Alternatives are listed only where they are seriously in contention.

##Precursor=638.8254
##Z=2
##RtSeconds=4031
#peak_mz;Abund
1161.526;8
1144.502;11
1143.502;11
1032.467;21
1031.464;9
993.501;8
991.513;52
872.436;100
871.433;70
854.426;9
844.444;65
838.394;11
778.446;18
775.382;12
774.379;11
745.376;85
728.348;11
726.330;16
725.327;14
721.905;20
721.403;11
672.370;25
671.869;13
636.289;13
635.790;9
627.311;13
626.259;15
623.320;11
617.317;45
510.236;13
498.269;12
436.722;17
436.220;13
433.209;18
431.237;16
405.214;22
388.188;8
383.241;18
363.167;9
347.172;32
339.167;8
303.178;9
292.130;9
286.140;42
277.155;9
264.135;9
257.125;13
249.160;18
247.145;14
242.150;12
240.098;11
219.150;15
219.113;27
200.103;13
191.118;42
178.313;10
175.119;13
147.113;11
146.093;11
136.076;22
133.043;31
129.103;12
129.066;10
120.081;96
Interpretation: ADVFVQWQQR
Probability: 99%
Modified residues: none
Calculated monoisotopic mass: 1275.6360 Da
Error: +0.2 ppm
Explained intensity: 35%
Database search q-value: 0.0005
Specificity: one end was not made by the enzyme
Order not shown by the fragments: A1-V3
Marked peaks: {"175.119": "y1", "303.178": "y2", "431.237": "y3", "617.317": "y4", "745.376": "y5", "844.444": "y6", "991.513": "y7", "286.140": "b3", "433.209": "b4", "728.348": "y5-17", "405.214": "a4", "120.081": "immonium F"}

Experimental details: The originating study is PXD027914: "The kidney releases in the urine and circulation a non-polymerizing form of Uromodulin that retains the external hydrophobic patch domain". Origin (species): Homo sapiens. Sample details: method: Orbitrap Fusion Lumos, trypsin digest, EThcD. The digest was prepared with trypsin. Precursor fragmentation: HCD.